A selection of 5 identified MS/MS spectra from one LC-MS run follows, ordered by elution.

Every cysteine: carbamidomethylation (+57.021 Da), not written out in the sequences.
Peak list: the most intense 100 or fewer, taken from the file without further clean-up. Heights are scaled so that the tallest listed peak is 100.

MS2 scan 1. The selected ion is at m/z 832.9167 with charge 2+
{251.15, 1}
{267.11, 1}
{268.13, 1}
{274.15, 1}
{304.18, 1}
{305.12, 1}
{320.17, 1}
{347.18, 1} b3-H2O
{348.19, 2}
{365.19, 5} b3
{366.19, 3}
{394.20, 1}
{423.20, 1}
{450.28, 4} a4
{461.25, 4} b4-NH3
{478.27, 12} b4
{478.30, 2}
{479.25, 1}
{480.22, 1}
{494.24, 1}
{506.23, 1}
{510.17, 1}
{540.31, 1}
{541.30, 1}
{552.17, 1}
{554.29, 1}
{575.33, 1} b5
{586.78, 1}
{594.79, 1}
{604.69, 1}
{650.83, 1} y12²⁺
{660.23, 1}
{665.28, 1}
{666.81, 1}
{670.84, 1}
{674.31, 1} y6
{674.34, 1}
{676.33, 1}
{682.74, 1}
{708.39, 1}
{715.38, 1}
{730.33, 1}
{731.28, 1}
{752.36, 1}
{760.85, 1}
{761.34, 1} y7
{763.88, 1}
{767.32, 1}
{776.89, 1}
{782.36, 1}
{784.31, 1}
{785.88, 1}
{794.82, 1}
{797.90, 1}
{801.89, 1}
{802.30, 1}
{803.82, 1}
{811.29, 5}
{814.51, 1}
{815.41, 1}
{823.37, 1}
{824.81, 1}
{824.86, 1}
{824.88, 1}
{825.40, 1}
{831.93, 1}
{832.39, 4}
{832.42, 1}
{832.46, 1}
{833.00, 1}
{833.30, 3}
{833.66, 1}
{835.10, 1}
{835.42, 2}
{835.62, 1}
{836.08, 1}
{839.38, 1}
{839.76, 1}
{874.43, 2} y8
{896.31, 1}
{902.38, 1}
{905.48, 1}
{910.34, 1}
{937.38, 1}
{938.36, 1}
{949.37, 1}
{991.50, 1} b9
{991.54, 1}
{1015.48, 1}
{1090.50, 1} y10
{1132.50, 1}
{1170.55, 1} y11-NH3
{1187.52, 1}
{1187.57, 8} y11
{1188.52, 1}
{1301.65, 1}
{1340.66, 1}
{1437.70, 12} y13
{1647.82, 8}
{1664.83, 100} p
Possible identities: {"LNHLPSELSGGEQQR": "90%"}

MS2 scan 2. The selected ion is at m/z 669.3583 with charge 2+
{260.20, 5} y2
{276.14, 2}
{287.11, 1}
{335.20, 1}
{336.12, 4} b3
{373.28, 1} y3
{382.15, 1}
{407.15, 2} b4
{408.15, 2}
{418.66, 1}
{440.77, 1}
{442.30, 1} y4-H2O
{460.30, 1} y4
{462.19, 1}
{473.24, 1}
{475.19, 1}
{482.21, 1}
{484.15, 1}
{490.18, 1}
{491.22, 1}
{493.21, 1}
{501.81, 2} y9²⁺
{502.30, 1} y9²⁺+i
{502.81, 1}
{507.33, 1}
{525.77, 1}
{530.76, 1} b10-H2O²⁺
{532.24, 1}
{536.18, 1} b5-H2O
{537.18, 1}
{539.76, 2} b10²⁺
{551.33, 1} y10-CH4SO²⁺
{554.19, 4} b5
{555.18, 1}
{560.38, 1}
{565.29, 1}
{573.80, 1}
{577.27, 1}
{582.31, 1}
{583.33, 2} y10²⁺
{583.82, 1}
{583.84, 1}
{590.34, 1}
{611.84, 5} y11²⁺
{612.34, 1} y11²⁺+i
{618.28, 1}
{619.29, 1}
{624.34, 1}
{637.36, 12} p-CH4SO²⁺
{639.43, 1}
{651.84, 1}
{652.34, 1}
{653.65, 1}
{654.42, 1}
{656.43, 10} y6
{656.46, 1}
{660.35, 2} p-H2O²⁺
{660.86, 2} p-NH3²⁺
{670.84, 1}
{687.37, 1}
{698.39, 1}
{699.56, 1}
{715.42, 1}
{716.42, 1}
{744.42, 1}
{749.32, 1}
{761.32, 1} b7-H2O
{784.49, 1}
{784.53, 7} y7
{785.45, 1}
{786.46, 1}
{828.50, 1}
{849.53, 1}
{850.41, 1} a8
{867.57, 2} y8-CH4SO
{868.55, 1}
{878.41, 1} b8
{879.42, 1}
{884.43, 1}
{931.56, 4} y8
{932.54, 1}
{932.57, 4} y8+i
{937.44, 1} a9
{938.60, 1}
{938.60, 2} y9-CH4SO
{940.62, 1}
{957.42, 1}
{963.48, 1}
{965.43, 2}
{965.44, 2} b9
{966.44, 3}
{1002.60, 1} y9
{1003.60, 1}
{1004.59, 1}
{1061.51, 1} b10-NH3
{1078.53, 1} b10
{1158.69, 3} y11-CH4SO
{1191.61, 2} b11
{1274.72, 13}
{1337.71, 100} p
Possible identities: {"DGYAM[Oxidation]KPVSILK": "99%"}

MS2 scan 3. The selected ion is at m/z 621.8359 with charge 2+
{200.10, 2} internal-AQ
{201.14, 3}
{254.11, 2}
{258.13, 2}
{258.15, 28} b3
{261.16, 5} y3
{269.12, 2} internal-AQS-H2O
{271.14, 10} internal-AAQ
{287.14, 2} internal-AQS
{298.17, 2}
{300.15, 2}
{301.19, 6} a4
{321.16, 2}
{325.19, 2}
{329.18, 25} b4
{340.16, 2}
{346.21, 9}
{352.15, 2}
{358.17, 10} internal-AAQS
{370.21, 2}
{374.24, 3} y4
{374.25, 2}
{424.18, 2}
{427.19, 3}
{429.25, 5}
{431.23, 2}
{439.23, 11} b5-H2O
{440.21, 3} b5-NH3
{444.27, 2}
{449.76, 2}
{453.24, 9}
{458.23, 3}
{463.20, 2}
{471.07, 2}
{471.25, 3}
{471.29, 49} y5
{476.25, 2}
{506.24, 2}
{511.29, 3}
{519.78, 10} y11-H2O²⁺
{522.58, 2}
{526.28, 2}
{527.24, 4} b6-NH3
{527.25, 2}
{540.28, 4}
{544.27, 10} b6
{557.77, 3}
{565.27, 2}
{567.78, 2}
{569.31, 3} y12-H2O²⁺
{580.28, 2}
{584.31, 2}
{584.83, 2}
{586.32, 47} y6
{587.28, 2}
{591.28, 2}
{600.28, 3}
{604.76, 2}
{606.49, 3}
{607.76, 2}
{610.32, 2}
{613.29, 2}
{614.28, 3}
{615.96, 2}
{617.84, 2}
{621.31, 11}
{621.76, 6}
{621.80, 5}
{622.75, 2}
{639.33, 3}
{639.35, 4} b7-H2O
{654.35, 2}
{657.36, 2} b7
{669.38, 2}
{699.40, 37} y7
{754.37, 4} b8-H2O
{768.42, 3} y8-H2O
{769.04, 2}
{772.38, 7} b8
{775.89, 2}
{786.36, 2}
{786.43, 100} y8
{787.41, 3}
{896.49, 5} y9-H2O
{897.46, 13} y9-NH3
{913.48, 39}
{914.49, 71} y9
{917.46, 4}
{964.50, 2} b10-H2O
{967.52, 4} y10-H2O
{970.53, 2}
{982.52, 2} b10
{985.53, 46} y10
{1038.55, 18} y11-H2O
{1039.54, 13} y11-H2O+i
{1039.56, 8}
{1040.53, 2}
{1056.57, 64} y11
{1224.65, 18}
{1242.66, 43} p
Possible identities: {"SVAAQSIDPLGGK": "99%"}

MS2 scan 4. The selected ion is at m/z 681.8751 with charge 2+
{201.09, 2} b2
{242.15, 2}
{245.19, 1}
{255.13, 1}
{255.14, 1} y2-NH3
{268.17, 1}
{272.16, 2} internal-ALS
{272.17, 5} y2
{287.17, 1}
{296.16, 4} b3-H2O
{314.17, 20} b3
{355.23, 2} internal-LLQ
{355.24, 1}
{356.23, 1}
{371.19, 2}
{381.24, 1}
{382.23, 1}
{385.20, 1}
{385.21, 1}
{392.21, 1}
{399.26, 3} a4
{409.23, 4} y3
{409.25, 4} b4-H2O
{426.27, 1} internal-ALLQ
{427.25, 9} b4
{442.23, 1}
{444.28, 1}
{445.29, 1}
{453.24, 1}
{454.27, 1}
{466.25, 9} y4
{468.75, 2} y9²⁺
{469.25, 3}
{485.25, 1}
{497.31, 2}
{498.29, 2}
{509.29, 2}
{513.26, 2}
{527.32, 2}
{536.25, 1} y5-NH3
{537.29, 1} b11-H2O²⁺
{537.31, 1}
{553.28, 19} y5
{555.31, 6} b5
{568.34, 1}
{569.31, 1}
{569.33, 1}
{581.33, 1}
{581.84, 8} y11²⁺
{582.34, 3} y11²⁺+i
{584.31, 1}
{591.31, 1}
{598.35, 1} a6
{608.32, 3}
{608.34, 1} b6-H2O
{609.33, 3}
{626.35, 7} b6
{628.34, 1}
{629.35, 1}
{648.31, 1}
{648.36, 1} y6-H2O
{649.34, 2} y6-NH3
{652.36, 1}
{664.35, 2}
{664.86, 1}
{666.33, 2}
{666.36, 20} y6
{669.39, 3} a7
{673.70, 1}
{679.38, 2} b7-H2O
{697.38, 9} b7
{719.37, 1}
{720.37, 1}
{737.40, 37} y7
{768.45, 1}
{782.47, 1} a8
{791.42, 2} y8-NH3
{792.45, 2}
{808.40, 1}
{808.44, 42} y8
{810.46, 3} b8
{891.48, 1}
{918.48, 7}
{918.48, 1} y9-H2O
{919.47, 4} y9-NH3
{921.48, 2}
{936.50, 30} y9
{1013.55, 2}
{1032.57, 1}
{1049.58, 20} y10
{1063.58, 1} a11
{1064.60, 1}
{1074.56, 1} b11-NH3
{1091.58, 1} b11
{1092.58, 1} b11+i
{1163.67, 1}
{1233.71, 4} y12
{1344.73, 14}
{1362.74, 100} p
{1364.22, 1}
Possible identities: {"EALLQAALSGHPR": "99%"}

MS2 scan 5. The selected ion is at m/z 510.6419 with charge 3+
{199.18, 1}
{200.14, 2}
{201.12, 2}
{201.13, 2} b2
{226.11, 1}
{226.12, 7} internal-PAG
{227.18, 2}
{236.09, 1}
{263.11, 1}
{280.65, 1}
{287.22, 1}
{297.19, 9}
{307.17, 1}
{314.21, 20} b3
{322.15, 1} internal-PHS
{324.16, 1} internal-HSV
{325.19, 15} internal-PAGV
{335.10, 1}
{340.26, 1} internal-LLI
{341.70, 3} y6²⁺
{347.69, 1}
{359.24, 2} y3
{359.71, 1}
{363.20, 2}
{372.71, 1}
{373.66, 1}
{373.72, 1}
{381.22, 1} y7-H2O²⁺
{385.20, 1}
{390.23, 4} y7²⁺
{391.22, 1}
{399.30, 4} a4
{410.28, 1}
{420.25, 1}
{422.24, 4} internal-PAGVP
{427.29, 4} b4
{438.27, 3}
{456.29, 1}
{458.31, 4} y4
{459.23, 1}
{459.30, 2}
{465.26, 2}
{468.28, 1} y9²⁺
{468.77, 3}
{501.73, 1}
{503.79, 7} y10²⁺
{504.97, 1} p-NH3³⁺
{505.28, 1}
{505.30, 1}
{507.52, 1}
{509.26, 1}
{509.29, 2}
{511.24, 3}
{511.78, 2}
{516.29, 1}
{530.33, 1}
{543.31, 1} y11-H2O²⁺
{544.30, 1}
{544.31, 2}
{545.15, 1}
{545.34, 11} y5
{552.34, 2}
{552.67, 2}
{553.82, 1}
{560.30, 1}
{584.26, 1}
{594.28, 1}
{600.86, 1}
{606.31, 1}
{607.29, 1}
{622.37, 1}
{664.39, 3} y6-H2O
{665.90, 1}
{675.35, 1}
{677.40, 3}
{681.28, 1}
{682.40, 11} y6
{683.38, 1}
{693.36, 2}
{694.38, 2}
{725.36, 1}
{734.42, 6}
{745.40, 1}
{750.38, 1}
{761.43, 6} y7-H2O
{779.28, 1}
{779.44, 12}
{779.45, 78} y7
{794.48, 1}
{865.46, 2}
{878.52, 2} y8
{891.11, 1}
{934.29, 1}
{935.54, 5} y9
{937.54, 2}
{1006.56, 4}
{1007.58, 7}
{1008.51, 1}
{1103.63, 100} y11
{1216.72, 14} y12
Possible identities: {"SLLIPAGVPHSVIAR": "99%"}

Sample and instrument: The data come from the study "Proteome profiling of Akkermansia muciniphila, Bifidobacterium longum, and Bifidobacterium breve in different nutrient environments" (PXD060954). The sample was obtained from Akkermansia muciniphila ATCC BAA-835. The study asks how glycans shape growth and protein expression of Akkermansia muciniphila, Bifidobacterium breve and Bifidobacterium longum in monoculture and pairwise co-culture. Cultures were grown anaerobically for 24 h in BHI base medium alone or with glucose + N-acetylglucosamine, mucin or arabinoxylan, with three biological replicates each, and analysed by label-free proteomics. Proteins were proteolysed with trypsin. Spectra were acquired on timsTOF Pro.